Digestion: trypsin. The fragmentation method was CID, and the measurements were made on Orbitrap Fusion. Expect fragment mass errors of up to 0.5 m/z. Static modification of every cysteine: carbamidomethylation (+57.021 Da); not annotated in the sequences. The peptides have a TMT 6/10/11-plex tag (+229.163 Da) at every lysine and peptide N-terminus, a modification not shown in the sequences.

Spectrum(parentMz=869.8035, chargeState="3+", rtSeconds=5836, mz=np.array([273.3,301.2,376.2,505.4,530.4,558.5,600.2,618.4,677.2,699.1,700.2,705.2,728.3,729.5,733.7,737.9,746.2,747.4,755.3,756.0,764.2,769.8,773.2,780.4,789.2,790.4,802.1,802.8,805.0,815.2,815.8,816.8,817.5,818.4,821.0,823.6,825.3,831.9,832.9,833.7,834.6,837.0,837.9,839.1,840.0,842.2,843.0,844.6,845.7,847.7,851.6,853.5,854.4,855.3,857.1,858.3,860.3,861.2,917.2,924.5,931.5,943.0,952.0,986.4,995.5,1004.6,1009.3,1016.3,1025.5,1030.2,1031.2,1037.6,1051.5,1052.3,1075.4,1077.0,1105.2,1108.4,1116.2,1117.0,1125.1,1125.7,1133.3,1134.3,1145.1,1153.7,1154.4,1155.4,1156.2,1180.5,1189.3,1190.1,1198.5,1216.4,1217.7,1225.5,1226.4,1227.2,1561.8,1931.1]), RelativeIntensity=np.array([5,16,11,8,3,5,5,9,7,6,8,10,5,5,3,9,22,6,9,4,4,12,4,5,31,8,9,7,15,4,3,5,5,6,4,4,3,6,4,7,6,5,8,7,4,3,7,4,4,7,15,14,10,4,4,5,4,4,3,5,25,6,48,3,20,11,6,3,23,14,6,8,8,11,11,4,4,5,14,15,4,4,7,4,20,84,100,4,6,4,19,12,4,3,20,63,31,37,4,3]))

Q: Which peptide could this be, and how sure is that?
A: APCFPVESKEEEQIEK
Estimated probability: 99%
Alternative assignments: none

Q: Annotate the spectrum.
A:
376.2,y1
505.4,y2
618.4,y3
1004.6,y6
1133.3,y7
789.2,y9^2+
952.0,y12^2+
1025.5,y13^2+
1154.4,y15^2+
769.8,y15^3+
301.2,b1
705.2,b4
1030.2,b7
737.9,b9^2+
931.5,b12^2+
995.5,b13^2+
1052.3,b14^2+
1117.0,b15^2+
600.2,y3-H2O
728.3,y4-H2O
1145.1,y15-H2O^2+
746.2,y4 or y8^2+
802.1,b5 or b10^2+
1031.2,b7 iso1
1134.3,y7 iso1

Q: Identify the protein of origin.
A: Microtubule-associated protein 2 (MAP2, P11137), residues 756 to 771.

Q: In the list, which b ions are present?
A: b1, b4, b7, b9, b12, b13, b14 and b15.

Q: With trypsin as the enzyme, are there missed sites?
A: 1 in total, after K9.